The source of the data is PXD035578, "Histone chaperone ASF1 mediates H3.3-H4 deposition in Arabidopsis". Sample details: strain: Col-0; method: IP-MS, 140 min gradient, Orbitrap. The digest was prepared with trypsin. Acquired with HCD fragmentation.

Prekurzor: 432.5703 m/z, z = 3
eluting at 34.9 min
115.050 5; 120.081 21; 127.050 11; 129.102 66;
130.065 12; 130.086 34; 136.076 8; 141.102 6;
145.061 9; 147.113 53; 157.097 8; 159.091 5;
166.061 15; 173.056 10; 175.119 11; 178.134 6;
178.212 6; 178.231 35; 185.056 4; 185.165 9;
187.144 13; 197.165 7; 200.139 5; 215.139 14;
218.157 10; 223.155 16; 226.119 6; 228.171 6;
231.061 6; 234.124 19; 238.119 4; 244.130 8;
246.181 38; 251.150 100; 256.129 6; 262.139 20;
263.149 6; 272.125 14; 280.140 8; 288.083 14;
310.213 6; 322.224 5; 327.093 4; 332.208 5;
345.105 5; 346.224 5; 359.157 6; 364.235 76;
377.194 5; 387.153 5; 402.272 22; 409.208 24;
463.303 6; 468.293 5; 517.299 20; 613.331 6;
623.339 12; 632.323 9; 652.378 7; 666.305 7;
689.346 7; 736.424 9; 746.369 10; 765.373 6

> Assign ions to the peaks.
147.113 y1 +K
246.181 y2 +V
402.272 y4 +GV
517.299 y5 +D
632.323 y6 +D
689.346 y7 +G
746.369 y8 +G
251.150 b2 +LH
364.235 b3 +L
463.303 b4 +V
129.102 y1-H2O
130.086 y1-NH3
228.171 y2-H2O
346.224 b3-H2O
223.155 a2
115.050 internal GG
127.050 internal SG-H2O
145.061 internal SG
157.097 internal GV
173.056 internal GD
226.119 internal VSG-H2O
231.061 internal DD
244.130 internal VSG
272.125 internal DGV
288.083 internal GDD
345.105 internal GGDD
387.153 internal DDGV

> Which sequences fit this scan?
LHLVSGGDDGVVK
Confidence: very strong, 99%
Other possibilities: none in contention

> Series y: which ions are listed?
y1, y2, y4, y5, y6, y7 and y8.

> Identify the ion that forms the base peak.
The ion b2 gives the peak at m/z 251.150; it corresponds to the first 2 residues (LH), charge 1+.

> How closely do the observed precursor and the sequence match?
The m/z should be 432.5700 in theory, so the error is +0.7 ppm.